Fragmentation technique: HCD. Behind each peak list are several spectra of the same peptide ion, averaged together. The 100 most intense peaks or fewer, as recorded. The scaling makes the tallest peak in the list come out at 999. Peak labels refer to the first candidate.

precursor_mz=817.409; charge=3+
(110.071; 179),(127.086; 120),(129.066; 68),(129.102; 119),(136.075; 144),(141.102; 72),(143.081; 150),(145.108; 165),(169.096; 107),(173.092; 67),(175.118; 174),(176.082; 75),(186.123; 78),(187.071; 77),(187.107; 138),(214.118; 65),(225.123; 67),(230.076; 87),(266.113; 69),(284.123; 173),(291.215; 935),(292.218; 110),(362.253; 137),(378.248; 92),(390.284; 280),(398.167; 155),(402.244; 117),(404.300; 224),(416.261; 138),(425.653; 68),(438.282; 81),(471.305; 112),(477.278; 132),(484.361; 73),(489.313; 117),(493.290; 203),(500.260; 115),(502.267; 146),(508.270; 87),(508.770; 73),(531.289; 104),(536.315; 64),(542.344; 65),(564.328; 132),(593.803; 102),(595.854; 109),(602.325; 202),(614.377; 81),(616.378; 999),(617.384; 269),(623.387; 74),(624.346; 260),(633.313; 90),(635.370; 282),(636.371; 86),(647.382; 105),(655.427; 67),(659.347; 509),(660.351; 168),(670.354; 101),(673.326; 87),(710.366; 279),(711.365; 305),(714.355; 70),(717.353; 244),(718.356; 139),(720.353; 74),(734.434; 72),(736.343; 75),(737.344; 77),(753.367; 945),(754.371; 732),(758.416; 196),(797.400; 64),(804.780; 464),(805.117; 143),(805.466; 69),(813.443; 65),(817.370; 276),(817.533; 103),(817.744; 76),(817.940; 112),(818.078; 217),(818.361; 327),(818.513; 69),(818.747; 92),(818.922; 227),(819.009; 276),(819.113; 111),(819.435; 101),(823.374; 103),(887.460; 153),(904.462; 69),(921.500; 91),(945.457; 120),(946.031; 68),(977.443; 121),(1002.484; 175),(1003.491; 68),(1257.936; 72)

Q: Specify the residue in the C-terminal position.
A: K, lysine.

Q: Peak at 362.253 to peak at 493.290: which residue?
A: The interval measures 131.037 and matches methionine (M), residue mass 131.040.

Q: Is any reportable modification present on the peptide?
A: Yes. Mods: an iTRAQ 4-plex tag on the N-terminus and an iTRAQ 4-plex tag on K21.

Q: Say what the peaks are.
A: 291.215 (y1+ +K[iTRAQ4plex]), 362.253 (y2+ +A), 493.290 (y3+ +M), 564.328 (y4+ +A), 635.370 (y5+ +A), 734.434 (y6+ +V), 805.466 (y7+ +A), 593.803 (y10++ +HED), 736.343 (y20+++), 402.244 (b3+ +[iTRAQ4plex]-VTG), 531.289 (b4+ +E), 602.325 (b5+ +A), 717.353 (b6+ +D), 945.457 (b8+ +VE), 823.374 (b14++), 110.071 (imm(H)), 145.108 (tag ion), 292.218 (y1+ 13C), 636.371 (y5+ 13C), 718.356 (b6+ 13C)

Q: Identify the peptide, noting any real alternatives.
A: [iTRAQ4plex]-VTGEADVEFATHEDAVAAMAK[iTRAQ4plex]
Assignment confidence: 0.99